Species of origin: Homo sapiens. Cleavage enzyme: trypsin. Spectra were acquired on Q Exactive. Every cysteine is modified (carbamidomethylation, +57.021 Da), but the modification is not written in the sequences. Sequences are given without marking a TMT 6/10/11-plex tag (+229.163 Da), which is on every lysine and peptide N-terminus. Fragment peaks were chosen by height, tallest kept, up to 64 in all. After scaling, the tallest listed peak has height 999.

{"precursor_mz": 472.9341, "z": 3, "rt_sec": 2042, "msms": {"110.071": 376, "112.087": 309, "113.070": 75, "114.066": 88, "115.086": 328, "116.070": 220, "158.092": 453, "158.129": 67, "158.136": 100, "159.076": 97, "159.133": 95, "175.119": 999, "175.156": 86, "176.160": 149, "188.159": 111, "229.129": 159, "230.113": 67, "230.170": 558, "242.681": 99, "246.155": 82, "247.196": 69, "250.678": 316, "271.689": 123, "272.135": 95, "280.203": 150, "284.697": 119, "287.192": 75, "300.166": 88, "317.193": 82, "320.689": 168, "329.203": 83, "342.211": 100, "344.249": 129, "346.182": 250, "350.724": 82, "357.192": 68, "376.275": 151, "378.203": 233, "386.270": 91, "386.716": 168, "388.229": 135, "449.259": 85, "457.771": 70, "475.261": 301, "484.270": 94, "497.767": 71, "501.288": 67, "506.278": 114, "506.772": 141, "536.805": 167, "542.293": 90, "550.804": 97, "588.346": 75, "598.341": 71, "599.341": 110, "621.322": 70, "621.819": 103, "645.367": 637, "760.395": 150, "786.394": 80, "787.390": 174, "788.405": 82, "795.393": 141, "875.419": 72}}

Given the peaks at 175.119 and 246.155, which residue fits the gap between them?
Observed 71.036, residue mass 71.037, matched to alanine (A).

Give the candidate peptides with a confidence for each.
RRDDGLSAAAR (0.99)

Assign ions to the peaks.
112.087 is imm R-NH3; 158.092 is y1-NH3; 159.076 is internal SA; 175.119 is y1; 229.129 is y2-NH3; 230.113 is internal SAA; 230.170 is cleaved tag; 246.155 is y2; 271.689 is b2++; 272.135 is internal RD; 300.166 is y3-NH3; 317.193 is y3; 320.689 is b3-NH3++; 329.203 is b3++; 378.203 is b4-NH3++; 386.270 is b1; 386.716 is b4++; 388.229 is y4; 475.261 is y5; 506.278 is b7-H2O++; 506.772 is b7-NH3++; 542.293 is b8-NH3++; 550.804 is b8++; 588.346 is y6; 645.367 is y7; 760.395 is y8; 875.419 is y9